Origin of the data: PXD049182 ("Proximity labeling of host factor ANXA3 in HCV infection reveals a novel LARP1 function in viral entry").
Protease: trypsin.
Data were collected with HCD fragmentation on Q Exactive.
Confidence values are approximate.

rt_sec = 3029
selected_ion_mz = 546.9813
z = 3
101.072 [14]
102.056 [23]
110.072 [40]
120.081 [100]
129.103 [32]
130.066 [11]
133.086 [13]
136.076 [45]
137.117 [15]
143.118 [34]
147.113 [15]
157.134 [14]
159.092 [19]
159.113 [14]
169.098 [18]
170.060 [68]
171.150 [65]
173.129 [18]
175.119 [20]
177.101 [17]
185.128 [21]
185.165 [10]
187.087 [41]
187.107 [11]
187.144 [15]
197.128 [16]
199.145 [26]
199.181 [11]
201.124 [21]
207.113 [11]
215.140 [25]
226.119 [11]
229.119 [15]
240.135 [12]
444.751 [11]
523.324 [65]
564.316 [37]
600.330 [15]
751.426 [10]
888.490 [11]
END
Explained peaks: {"101.072": "imm(Q)", "102.056": "imm(E)", "110.072": "imm(H)", "171.150": "a2", "185.128": "y1", "199.145": "b2", "240.135": "int APA", "444.751": "b9(2+)", "523.324": "y4", "564.316": "y10(2+)", "888.490": "b9"}
Candidate sequences:
1. VVEIAPAAHLDPQLR(+10) | 80%
Observed mass: 1637.922 Da